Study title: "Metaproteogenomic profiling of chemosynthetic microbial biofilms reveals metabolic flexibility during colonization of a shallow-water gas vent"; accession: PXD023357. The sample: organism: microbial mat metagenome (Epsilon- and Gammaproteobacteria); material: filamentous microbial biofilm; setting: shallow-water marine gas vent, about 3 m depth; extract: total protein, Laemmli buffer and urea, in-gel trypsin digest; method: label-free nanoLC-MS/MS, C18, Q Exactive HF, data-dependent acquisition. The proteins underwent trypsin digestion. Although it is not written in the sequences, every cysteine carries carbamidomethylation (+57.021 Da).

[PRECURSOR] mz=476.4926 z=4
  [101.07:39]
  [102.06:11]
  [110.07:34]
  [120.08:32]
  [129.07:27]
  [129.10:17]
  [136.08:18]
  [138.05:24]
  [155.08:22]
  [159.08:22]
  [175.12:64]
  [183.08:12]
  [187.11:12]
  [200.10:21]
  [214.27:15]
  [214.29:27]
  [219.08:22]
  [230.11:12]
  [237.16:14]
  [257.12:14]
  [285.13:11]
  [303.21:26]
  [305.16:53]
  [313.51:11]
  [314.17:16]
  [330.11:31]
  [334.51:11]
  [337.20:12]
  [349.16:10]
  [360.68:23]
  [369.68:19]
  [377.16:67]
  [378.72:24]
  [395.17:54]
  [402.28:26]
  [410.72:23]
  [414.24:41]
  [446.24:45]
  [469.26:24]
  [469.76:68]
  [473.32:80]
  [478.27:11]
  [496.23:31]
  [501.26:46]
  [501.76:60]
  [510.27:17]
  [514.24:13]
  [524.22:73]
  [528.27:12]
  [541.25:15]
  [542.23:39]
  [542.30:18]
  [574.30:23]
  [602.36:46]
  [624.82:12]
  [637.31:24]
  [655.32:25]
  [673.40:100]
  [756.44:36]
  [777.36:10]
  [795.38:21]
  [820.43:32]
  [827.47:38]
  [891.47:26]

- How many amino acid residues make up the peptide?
  The peptide has 17 residues.

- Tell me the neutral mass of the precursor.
  Take the m/z, subtract 1.00728, multiply what remains by 4, and you get 1901.941 Da.

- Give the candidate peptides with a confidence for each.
  EQHFITGAQAM[+15.9949]AEAVKR (prob. 0.99)

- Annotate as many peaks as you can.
  101.07 [imm Q], 102.06 [a(1)], 110.07 [imm H], 120.08 [imm F], 129.07 [int. GA], 159.08 [int. TG], 175.12 [y(1)], 200.10 [int. AQ], 219.08 [int. AM[+15.9949]], 230.11 [a(2)], 237.16 [y(4)++], 257.12 [int. GAQ], 285.13 [int. HF], 303.21 [y(2)], 337.20 [y(6)++], 369.68 [b(6)-H2O++], 377.16 [b(3)-H2O], 378.72 [y(7)-CH4SO++], 395.17 [b(3)], 402.28 [y(3)], 410.72 [y(7)++], 414.24 [y(8)-CH4SO++], 446.24 [y(8)++], 473.32 [y(4)], 478.27 [y(9)-CH4SO++], 501.26 [y(9)-H2O++], 501.76 [y(9)-NH3++], 510.27 [y(9)++], 514.24 [a(4)], 524.22 [b(4)-H2O], 542.23 [b(4)], 542.30 [y(11)-CH4SO++], 574.30 [y(11)++], 602.36 [y(5)], 624.82 [y(12)++], 637.31 [b(5)-H2O], 655.32 [b(5)], 673.40 [y(6)], 756.44 [y(7)-CH4SO], 795.38 [b(7)-H2O], 820.43 [y(7)], 827.47 [y(8)-CH4SO], 891.47 [y(8)]

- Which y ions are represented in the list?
  y1, y2, y3, y4, y5, y6, y7, y8, y9, y11 and y12.

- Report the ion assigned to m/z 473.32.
  The peak at m/z 473.32 is assigned to y(4), which represents the last 4 residues (AVKR), charge 1+.

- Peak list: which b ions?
  b3, b4 and b5.

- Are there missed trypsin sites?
  1 left uncut: after K16.